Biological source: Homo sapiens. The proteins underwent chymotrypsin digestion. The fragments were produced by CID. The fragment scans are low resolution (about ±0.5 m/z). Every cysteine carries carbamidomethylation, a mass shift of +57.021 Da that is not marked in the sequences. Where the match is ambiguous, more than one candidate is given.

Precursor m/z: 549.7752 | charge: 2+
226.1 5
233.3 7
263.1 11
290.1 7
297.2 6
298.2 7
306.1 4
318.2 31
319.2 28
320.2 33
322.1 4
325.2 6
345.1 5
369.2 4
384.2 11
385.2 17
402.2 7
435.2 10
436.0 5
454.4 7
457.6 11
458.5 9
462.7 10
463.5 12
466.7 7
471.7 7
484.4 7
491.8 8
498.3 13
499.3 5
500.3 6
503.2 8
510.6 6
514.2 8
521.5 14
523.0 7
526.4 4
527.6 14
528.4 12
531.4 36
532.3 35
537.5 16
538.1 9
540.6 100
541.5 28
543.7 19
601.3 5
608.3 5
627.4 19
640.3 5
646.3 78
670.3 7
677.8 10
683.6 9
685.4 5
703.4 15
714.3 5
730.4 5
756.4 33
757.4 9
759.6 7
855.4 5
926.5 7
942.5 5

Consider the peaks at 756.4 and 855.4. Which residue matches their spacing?
A difference of 99.0 is observed; it matches valine (V), residue mass 99.1.

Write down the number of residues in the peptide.
Residue count: 11.

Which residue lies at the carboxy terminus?
H = histidine.

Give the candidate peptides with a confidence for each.
VGSVEELSAAH
Confidence in the match: high, 99%

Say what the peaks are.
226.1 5 b3-H2O
233.3 7 ?
263.1 11 ?
290.1 7 ?
297.2 6 ?
298.2 7 y3
306.1 4 ?
318.2 31 ?
319.2 28 ?
320.2 33 ?
322.1 4 ?
325.2 6 b4-H2O
345.1 5 ?
369.2 4 ?
384.2 11 ?
385.2 17 y4
402.2 7 ?
435.2 10 ?
436.0 5 ?
454.4 7 b5-H2O
457.6 11 ?
458.5 9 ?
462.7 10 ?
463.5 12 ?
466.7 7 ?
471.7 7 ?
484.4 7 ?
491.8 8 ?
498.3 13 y5
499.3 5 y5+i
500.3 6 y10(2+)
503.2 8 ?
510.6 6 ?
514.2 8 ?
521.5 14 ?
523.0 7 ?
526.4 4 ?
527.6 14 ?
528.4 12 ?
531.4 36 ?
532.3 35 ?
537.5 16 ?
538.1 9 ?
540.6 100 precursor-H2O(2+)
541.5 28 ?
543.7 19 ?
601.3 5 b6
608.3 5 ?
627.4 19 y6
640.3 5 ?
646.3 78 ?
670.3 7 ?
677.8 10 ?
683.6 9 ?
685.4 5 ?
703.4 15 ?
714.3 5 b7
730.4 5 ?
756.4 33 y7
757.4 9 y7+i
759.6 7 ?
855.4 5 y8
926.5 7 ?
942.5 5 y9

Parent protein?
Desmoglein-2 (DSG2, Q14126), residues 165 to 175.

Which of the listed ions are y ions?
y3, y4, y5, y6, y7, y8, y9 and y10.

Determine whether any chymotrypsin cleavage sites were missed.
Count: 1. Location: after L7.